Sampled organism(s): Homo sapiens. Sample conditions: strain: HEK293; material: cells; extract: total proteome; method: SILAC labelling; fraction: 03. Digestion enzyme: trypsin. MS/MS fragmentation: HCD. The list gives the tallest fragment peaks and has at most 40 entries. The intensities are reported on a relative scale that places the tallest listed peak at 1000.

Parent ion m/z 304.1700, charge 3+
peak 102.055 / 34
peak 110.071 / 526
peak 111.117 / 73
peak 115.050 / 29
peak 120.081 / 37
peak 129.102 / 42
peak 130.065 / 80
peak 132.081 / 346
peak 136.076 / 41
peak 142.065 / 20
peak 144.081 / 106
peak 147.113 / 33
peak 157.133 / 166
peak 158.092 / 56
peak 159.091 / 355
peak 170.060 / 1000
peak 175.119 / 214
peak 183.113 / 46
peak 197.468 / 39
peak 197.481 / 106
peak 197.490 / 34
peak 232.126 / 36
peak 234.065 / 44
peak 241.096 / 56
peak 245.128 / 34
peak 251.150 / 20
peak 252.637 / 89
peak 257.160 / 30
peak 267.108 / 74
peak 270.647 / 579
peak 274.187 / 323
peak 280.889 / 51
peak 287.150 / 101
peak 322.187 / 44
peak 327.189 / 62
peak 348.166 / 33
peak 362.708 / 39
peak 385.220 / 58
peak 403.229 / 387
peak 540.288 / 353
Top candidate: WALHEVR
Match confidence: 90%
Runners-up: nothing close
PTMs: none
Monoisotopic mass: 909.4821 Da
From protein: Protein cramped-like (CRAMP1, Q96RY5)
Location: 366-372
Protein's organism: Homo sapiens
Annotation:
102.055	immonium E
110.071	immonium H
158.092	y1-NH3
159.091	immonium W
175.119	y1
251.150	int. LH
257.160	y2-NH3
267.108	int. HE
270.647	y4²⁺
274.187	y2
322.187	int. ALH
327.189	y5²⁺
362.708	y6²⁺
385.220	y3-H2O
403.229	y3
540.288	y4